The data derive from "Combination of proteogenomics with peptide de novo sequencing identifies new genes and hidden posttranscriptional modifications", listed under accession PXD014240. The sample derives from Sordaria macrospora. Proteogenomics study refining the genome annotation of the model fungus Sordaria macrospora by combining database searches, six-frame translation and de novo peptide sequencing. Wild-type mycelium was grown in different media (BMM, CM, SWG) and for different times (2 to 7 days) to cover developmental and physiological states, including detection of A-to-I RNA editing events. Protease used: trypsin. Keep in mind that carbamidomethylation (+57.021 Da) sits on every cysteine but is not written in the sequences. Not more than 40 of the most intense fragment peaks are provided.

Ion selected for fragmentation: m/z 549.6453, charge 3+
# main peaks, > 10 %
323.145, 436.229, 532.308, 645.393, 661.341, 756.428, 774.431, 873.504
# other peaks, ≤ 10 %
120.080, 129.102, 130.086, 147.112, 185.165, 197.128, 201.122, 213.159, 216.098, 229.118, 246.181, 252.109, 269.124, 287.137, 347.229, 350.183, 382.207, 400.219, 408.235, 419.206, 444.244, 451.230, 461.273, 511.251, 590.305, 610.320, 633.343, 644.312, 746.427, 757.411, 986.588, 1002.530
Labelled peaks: 147.112: y1 +K; 246.181: y2 +V; 347.229: y3 +T; 461.273: y4 +N; 532.308: y5 +A; 645.393: y6 +L; 986.588: y9 +LVE; 252.109: b2 +NH; 323.145: b3 +A; 436.229: b4 +I; 590.305: b6 +PG; 661.341: b7 +A; 774.431: b8 +L; 873.504: b9 +V; 1002.530: b10 +E; 129.102: y1-H2O; 130.086: y1-NH3; 444.244: y4-NH3; 419.206: b4-NH3; 644.312: b7-NH3; 408.235: a4; 633.343: a7; 746.427: a8; 185.165: internal LV-CO; 201.122: internal TV; 213.159: internal LV; 216.098: internal NT; 229.118: internal VE; 269.124: internal ANT-H2O; 287.137: internal ANT; 400.219: internal LANT
Candidate sequences: {"NHAIPGALVELANTVK": "near certain"}
Elemental formula: C73H123N21O22
Calculated mass: 1645.9152 Da
Cleavages seen: 13 of 15
Species: Sordaria macrospora